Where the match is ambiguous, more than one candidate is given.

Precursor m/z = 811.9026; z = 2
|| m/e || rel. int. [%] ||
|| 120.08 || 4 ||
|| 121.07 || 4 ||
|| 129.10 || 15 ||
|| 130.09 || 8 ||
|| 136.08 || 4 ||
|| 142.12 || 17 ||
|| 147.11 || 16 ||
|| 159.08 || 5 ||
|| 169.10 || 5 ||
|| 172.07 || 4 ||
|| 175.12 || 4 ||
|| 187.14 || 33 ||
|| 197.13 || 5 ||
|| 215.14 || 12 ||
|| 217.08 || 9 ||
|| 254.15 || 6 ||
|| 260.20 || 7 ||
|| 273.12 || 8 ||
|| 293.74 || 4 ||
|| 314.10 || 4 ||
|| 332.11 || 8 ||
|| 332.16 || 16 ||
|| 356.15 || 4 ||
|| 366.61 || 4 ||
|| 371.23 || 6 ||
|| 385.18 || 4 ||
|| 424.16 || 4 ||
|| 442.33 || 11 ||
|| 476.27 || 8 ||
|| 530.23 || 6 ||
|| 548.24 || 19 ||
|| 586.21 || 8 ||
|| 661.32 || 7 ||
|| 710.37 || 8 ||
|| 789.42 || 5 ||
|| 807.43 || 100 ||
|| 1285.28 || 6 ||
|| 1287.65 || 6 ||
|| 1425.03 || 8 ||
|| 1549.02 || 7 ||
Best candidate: ITGNTDDVPAYSEIK - 0.90
Modified residues: none; Formula: C70H111N17O27; Theoretical neutral mass: 1621.7835 Da; Mass error: +4.4 ppm; Share of listed intensity explained: 76%; Backbone bonds with an ion: 6 of 14; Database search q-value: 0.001; Source protein: FecR domain-containing protein (FUT82_09700, A0A0B7GVK9); Position in protein: 579-593; Neutral mass: 1621.791 Da; Order taken from the database: I1-T2, G3-V8, A10-Y11, S12-E13
Fragment assignments: 147.11 (y1) | 260.20 (y2) | 476.27 (y4) | 710.37 (y6) | 807.43 (y7) | 215.14 (b2) | 129.10 (y1-H2O) | 130.09 (y1-NH3) | 371.23 (y3-H2O) | 789.42 (y7-H2O) | 197.13 (b2-H2O) | 254.15 (b3-H2O) | 187.14 (a2) | 159.08 (internal TG) | 169.10 (internal PA) | 172.07 (internal GN) | 217.08 (internal TD) | 273.12 (internal TGN) | 314.10 (internal TDD-H2O) | 332.11 (internal TDD) | 332.16 (internal PAY) | 548.24 (internal PAYSE) | 661.32 (internal PAYSEI) | 136.08 (immonium Y)

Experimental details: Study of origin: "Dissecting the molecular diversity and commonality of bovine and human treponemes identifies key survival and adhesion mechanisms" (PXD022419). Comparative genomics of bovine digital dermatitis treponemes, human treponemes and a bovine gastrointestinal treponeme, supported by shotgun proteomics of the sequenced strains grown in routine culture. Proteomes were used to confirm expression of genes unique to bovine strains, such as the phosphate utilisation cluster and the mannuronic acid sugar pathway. Conditions of this sample: material: cell pellet. Digestion: trypsin. Spectra from Q Exactive.